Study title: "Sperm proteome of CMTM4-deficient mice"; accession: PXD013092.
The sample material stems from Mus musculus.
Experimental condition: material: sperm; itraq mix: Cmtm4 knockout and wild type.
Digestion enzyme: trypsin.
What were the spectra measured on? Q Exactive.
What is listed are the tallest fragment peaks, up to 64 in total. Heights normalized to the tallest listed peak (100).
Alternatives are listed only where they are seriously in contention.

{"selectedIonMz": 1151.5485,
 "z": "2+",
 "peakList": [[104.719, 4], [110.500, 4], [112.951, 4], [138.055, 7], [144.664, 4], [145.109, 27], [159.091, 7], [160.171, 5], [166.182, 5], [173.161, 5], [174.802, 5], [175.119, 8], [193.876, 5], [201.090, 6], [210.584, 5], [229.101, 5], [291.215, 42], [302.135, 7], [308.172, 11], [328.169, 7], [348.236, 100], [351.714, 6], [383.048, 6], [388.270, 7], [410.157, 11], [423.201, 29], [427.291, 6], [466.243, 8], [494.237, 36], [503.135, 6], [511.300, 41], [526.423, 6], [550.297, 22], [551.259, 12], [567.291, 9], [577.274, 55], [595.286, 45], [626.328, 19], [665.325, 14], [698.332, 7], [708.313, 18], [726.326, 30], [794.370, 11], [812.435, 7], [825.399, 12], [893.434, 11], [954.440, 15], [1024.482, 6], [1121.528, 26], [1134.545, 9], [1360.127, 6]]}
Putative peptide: [iTRAQ4plex]-YDATMVEINPMVEDSDGK[iTRAQ4plex]
Reliability: confident, 99%
Share of listed intensity explained: 71%
Bonds covered: 15 of 17
Protein: Succinate--CoA ligase [ADP-forming] subunit beta, mitochondrial (Sucla2, Q9Z2I9)
Neutral mass: 2301.082 Da
Peak annotations: 348.24 (y2), 577.27 (b4-H2O), 595.29 (b4), 291.22 (y1), 494.24 (b3), 726.33 (b5), 423.20 (b2), 145.11 (tag ion), 1121.53 (y9), 550.30 (y4), 708.31 (b5-H2O), 954.44 (b7), 665.33 (y5), 825.40 (b6), 794.37 (y6), 308.17 (b1), 893.43 (y7), 567.29 (a4), 466.24 (a3), 328.17 (internal PMV), 698.33 (a5), 1024.48 (y8), 229.10 (internal PM)